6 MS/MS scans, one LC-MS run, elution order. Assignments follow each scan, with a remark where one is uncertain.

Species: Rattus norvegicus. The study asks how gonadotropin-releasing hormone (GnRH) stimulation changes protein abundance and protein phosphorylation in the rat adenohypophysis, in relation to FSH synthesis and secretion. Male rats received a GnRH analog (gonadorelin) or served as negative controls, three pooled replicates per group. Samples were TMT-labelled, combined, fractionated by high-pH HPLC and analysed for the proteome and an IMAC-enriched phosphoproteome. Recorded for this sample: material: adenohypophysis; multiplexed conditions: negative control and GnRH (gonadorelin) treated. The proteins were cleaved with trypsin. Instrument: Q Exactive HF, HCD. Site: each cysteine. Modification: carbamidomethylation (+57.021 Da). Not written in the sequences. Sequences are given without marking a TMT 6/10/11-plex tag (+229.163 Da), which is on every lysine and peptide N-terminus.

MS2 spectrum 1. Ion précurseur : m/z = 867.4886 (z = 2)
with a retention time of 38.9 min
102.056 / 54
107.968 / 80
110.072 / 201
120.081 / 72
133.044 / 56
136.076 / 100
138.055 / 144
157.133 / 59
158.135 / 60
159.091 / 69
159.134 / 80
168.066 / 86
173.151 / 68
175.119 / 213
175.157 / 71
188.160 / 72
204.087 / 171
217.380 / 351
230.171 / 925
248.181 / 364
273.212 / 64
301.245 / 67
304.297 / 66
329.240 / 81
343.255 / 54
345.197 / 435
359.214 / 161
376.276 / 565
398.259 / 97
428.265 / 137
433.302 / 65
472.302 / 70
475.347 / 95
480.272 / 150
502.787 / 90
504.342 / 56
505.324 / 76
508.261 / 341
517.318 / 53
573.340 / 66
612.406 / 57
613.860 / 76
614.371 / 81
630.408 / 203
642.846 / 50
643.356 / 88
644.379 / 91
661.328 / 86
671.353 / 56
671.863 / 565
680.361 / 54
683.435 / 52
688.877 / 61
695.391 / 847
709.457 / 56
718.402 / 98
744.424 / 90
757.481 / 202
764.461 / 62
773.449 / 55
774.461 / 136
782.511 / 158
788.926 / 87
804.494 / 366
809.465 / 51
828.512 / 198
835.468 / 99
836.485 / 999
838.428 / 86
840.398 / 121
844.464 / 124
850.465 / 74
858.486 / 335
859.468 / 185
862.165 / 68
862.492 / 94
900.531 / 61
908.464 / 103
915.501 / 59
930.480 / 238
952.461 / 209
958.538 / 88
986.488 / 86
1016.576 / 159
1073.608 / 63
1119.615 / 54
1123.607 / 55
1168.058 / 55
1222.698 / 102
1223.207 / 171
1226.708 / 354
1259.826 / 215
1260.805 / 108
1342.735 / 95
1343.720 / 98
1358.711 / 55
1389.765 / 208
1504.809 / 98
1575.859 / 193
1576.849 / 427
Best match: DYPLPDVAHVK + a sodium ion in place of a proton (+21.982 Da) (site open)
ID confidence: 0.90
Fragment annotation: imm H (110.07) | imm Y (136.08) | cleaved tag (230.17) | b(1) (345.20) | y(1) (376.28) | y(2) (475.35) | a(2) (480.27) | b(2) (508.26) | y(3) (612.41) | y(9)++ (613.86) | y(4) (683.44) | y(10)++ (695.39) | b(4) (718.40) | y(5) (782.51) | parent-H2O++ (858.49) | b(6) (952.46) | y(7) (1016.58) | y(9) (1226.71) | b(10) (1358.71) | y(10) (1389.77)

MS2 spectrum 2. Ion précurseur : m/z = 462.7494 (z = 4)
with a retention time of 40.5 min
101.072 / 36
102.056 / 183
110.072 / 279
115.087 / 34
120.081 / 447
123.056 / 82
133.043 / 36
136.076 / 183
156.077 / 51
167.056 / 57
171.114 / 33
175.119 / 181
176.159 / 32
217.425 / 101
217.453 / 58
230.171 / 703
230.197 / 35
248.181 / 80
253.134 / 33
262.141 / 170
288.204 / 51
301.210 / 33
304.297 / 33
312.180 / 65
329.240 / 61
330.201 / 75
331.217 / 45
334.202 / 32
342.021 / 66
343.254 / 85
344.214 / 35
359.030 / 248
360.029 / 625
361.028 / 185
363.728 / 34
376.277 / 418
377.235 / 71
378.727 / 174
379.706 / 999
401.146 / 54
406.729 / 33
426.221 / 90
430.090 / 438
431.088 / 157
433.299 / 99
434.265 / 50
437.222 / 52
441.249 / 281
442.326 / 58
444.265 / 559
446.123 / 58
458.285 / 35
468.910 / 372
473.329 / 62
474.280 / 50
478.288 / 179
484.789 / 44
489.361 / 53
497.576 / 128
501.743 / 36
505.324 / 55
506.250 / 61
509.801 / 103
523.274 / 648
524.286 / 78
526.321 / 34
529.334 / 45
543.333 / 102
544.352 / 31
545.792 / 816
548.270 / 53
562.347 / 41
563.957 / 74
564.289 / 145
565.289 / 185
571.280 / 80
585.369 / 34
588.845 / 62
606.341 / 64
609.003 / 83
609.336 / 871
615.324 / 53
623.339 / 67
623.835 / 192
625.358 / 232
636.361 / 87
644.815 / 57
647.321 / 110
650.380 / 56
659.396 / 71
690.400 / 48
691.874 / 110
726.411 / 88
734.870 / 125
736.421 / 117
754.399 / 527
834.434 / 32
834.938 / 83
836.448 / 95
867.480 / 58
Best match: VDVFREDLCSK and a sodium ion in place of a proton (+21.982 Da), position not fixed by the fragments
ID confidence: 0.90
Fragment annotation: imm E (102.06) | imm F (120.08) | imm C(cam) (133.04) | cleaved tag (230.17) | b(1) (329.24) | y(1) (376.28) | y(5)++ (437.22) | b(2) (444.27) | y(9)+++ (468.91) | y(6)++ (501.74) | b(3) (543.33) | b(7)-NH3++ (548.27) | y(7)-NH3++ (571.28) | y(3) (623.34) | y(8)-NH3++ (644.82) | b(4) (690.40) | y(4) (736.42)

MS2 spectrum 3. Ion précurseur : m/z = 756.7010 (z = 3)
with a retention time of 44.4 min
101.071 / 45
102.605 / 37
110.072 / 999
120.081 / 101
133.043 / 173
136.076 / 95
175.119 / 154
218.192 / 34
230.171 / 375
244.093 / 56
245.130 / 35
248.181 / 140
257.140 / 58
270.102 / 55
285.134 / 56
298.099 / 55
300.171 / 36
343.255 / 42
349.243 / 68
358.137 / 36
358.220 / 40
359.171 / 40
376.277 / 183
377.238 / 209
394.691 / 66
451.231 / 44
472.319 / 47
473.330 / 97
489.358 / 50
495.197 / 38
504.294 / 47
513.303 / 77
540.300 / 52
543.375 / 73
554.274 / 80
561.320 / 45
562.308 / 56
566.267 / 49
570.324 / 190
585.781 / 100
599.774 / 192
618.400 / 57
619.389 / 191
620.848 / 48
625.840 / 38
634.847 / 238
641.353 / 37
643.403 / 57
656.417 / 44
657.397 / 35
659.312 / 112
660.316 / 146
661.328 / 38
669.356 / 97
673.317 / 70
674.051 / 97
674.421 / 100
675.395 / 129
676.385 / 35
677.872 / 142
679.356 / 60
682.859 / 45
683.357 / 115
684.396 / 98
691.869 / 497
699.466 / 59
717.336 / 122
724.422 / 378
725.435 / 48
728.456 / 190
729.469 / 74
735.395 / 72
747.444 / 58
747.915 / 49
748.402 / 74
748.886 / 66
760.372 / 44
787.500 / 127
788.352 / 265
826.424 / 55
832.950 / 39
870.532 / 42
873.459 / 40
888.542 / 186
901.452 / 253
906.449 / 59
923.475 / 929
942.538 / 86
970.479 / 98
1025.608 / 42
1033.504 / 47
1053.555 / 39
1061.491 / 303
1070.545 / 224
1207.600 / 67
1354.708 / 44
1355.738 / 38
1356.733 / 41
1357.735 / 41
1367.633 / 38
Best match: GGNSN[+0.9840]GALCHFPFLYNNR
ID confidence: 0.85
Not ruled out: GGN[+0.9840]SNGALCHFPFLYNNR, 0.10
Localization is not certain.
Fragment annotation under the best match: imm H (110.07) | imm F (120.08) | imm C(cam) (133.04) | imm Y (136.08) | y(1) (175.12) | cleaved tag (230.17) | N[+0.9840]GA internal (244.09) | y(4) (566.27) | b(10)++ (599.77) | b(5) (660.32) | b(11)++ (673.32) | y(5) (679.36) | b(6) (717.34) | y(6) (826.42) | a(8) (873.46) | b(8) (901.45) | y(7)-NH3 (906.45) | y(7) (923.48) | b(9) (1061.49) | y(8) (1070.55) | y(9) (1207.60) | y(10) (1367.63)

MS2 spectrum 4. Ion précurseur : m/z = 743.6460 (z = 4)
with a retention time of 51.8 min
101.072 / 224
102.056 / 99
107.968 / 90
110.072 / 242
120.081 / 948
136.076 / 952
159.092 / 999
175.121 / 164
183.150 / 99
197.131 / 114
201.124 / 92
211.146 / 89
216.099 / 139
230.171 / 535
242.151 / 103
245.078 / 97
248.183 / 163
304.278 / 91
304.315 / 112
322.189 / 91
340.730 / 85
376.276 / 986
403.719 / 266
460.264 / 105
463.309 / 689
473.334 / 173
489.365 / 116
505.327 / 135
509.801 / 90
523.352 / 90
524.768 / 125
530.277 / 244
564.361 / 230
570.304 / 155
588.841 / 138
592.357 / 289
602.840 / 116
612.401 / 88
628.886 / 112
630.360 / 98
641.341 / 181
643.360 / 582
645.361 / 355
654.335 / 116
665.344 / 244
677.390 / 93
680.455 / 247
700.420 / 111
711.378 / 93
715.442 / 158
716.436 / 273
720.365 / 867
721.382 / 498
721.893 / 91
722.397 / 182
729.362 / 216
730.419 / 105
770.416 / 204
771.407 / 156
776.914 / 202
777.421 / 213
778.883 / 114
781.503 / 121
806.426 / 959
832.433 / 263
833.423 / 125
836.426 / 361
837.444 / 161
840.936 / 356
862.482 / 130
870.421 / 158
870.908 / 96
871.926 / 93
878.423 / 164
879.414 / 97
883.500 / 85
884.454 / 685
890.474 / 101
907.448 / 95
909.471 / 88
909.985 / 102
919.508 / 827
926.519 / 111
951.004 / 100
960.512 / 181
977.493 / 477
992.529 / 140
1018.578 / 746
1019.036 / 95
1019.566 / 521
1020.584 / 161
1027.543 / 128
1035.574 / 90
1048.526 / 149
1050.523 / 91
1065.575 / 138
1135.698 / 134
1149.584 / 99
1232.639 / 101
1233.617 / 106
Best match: no confident match

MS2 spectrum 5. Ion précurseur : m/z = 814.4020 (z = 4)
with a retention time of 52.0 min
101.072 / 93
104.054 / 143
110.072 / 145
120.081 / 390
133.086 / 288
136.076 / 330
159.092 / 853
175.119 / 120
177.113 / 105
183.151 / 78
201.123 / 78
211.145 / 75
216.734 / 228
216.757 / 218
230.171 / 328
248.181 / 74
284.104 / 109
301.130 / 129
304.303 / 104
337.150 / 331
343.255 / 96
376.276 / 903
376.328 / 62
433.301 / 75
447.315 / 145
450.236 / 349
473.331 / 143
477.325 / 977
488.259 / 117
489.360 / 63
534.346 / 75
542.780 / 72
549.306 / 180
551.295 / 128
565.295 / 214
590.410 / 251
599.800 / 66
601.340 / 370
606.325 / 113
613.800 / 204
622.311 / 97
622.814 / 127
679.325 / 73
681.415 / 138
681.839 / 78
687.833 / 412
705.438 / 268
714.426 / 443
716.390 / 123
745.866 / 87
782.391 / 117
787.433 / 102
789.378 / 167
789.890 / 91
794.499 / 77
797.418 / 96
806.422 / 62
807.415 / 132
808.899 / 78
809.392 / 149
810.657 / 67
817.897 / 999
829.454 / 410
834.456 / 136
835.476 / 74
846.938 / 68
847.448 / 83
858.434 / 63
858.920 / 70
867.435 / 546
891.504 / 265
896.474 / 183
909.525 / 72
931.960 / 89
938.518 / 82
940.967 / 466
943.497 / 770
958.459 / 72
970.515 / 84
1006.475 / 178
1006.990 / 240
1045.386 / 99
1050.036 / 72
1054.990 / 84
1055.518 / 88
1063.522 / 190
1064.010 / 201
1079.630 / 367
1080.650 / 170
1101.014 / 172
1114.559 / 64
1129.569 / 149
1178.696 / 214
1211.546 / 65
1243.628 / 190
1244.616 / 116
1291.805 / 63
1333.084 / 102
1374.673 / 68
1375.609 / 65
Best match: EEILDNWNMFVGSQATNYGEDLTK, carrying a sodium ion in place of a proton (+21.982 Da) at an undetermined site
ID confidence: 0.90
Fragment annotation: imm Q (101.07) | imm M (104.05) | imm F (120.08) | imm Y (136.08) | imm W (159.09) | cleaved tag (230.17) | NW internal (301.13) | y(1) (376.28) | y(2) (477.33) | b(2) (488.26) | y(3) (590.41) | b(3) (601.34) | y(10)++ (681.84) | y(4) (705.44) | b(4) (714.43) | y(11)++ (745.87) | y(12)++ (789.38) | y(13)-H2O++ (808.90) | y(13)-NH3++ (809.39) | y(13)++ (817.90) | b(5) (829.45) | y(14)-H2O++ (858.43) | y(14)-NH3++ (858.92) | y(14)++ (867.44) | y(15)-H2O++ (931.96) | y(15)++ (940.97) | b(6) (943.50) | y(16)++ (1006.48) | y(17)-NH3++ (1054.99) | y(17)++ (1063.52) | b(7) (1129.57) | b(8) (1243.63) | b(9) (1374.67)

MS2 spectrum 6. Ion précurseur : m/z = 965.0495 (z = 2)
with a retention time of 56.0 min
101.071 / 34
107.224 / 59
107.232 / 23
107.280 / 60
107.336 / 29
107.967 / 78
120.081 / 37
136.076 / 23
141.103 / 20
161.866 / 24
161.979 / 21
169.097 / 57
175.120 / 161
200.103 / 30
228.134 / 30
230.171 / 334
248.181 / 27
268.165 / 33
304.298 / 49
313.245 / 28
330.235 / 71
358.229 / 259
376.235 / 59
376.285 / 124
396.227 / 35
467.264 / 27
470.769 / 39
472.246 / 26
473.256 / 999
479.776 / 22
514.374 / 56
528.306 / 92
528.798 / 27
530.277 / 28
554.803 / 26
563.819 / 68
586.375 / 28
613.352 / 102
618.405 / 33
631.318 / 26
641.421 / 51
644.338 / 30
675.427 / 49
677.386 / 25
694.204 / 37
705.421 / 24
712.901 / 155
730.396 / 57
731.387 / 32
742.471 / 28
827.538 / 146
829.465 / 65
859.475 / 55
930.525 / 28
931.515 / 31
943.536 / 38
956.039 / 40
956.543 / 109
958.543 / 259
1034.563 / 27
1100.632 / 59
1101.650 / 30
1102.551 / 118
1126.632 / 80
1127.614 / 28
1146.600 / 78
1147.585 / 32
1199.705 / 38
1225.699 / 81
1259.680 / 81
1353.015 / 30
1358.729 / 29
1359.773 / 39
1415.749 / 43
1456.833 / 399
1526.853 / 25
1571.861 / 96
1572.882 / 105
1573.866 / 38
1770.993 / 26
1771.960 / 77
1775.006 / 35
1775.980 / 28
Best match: QN[+0.9840]GTVVGTDIAELLLR
ID confidence: 0.99
Fragment annotation: imm Q (101.07) | y(1) (175.12) | cleaved tag (230.17) | a(1) (330.24) | b(1) (358.23) | b(2) (473.26) | y(4) (514.37) | b(3) (530.28) | b(4) (631.32) | b(5) (730.40) | y(7) (827.54) | b(6) (829.47) | parent-H2O++ (956.04) | parent-NH3++ (956.54) | y(10) (1100.63) | b(9) (1102.55) | y(11) (1199.71) | y(14) (1456.83) | y(15) (1571.86)